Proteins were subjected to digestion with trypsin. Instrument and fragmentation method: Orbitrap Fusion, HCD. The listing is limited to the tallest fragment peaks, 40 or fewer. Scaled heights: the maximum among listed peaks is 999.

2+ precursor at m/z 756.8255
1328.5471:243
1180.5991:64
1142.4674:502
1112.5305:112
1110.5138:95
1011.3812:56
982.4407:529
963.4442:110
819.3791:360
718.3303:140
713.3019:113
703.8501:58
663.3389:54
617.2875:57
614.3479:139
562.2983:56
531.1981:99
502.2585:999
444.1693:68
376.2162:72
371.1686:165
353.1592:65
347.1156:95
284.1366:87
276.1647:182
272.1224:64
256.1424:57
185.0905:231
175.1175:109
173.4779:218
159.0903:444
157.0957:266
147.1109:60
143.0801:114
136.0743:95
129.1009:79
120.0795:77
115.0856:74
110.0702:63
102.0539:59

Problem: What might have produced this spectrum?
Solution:
#1 SPWC[Carbamidomethyl]YTTDPETR, confident, 99%

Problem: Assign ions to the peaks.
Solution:
102.0539	imm(E)
136.0743	imm(Y)
157.0957	a2
159.0903	imm(W)
175.1175	y1
185.0905	b2
256.1424	int. PW-CO
276.1647	y2
284.1366	int. PW
347.1156	int. WC[Carbamidomethyl]
353.1592	b3-H2O
371.1686	b3
444.1693	int. PWC[Carbamidomethyl]
502.2585	y4
531.1981	b4
617.2875	y5
713.3019	y11++
718.3303	y6
819.3791	y7
982.4407	y8
1011.3812	b8
1142.4674	y9
1328.5471	y10
Probably mixed in: AAEEFGNETWGATK [z=2] - b2 143.0801, y1 147.1109, b3 272.1224, y4 376.2162, y5 562.2983, y6 663.3389, y9 963.4442, y10 1110.5138